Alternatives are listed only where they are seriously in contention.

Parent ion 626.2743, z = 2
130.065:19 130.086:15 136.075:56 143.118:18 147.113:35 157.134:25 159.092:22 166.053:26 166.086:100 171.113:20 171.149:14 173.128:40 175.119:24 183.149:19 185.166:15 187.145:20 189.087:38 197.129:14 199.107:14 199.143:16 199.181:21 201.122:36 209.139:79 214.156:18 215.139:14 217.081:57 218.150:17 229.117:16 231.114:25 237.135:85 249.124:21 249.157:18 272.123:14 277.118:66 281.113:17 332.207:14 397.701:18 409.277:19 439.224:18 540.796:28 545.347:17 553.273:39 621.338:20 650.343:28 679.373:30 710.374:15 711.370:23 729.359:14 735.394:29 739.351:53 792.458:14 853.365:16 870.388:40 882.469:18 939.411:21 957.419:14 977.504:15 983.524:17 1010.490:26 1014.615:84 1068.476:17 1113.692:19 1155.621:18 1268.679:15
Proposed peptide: STLHNWMSEF (confidence 0.99)
Modifications: none
Calculated mass: 1250.5390 Da
Precursor mass error: -4.0 ppm
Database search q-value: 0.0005
Precursor neutral mass: 1250.534 Da
Peptide ends: one end was not made by the enzyme
Annotation:
130.065 19 n/a
130.086 15 n/a
136.075 56 n/a
143.118 18 n/a
147.113 35 n/a
157.134 25 n/a
159.092 22 W immonium
166.053 26 n/a
166.086 100 y1
171.113 20 n/a
171.149 14 n/a
173.128 40 n/a
175.119 24 n/a
183.149 19 n/a
185.166 15 n/a
187.145 20 n/a
189.087 38 b2
197.129 14 n/a
199.107 14 n/a
199.143 16 n/a
199.181 21 n/a
201.122 36 n/a
209.139 79 n/a
214.156 18 n/a
215.139 14 n/a
217.081 57 n/a
218.150 17 n/a
229.117 16 n/a
231.114 25 n/a
237.135 85 n/a
249.124 21 n/a
249.157 18 n/a
272.123 14 n/a
277.118 66 y2-H2O
281.113 17 n/a
332.207 14 n/a
397.701 18 n/a
409.277 19 n/a
439.224 18 b4
540.796 28 n/a
545.347 17 n/a
553.273 39 b5
621.338 20 n/a
650.343 28 n/a
679.373 30 n/a
710.374 15 n/a
711.370 23 n/a
729.359 14 n/a
735.394 29 n/a
739.351 53 b6
792.458 14 n/a
853.365 16 b7-NH3
870.388 40 b7
882.469 18 n/a
939.411 21 b8-H2O
957.419 14 b8
977.504 15 n/a
983.524 17 n/a
1010.490 26 n/a
1014.615 84 n/a
1068.476 17 n/a
1113.692 19 n/a
1155.621 18 n/a
1268.679 15 n/a

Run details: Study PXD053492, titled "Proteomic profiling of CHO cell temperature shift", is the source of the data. This sample is of Cricetulus griseus origin. Sample conditions: strain: CHO-K1 (monoclonal antibody producing); material: cells; medium: SFM-II; treatment: 37 °C (no shift). The sample was digested using trypsin. The peptide ions were fragmented by HCD; the mass spectrometer was Orbitrap Eclipse.